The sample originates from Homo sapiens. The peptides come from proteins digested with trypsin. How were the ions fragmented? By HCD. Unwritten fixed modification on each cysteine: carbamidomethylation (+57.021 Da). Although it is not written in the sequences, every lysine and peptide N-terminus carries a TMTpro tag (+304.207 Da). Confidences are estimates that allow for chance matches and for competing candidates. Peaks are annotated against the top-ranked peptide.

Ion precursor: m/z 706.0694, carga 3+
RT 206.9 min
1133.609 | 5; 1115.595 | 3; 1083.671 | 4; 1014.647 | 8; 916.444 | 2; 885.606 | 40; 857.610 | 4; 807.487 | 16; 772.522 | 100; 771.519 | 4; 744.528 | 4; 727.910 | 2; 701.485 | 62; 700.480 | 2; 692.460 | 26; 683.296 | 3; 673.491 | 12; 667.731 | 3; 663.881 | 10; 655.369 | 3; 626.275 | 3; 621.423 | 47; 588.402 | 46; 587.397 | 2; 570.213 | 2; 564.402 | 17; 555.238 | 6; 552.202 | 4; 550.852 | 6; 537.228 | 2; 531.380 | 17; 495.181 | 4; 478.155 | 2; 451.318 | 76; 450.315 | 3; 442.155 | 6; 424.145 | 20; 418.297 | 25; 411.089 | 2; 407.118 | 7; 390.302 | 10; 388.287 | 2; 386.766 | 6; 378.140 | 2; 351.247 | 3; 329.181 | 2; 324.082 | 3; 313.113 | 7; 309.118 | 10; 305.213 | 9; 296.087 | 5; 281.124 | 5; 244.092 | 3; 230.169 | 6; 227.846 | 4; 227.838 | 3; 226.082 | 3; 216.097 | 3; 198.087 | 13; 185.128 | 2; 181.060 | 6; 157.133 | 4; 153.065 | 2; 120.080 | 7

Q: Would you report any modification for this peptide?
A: Yes, list phosphorylation on S8.

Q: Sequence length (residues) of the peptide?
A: It has 14 residues.

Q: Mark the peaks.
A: {"157.133": "int(LA-CO)", "185.128": "int(LA)", "216.097": "int(QD-CO)", "244.092": "int(QD)", "305.213": "tag ion", "390.302": "a1", "411.089": "int(S(+79.97)QD)", "418.297": "b1", "451.318": "y1", "531.380": "b2", "564.402": "y2", "588.402": "b3", "621.423": "y3", "673.491": "a4", "692.460": "y4", "701.485": "b4", "744.528": "a5", "772.522": "b5", "807.487": "y5", "857.610": "a6", "885.606": "b6", "1014.647": "b7", "1083.671": "b8-H3PO4", "1133.609": "y8-H3PO4"}

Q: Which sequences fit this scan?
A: {"ILGLAIES(+79.97)QDAGIK": 0.99}

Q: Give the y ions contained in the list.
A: y1, y2, y3, y4 and y5.

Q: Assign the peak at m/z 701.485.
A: The peak at m/z 701.485 is assigned to b4, which represents the first 4 residues (ILGL), charge 1+.

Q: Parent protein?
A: Synaptosomal-associated protein 23 (SNAP23, O00161), residues 27 to 40.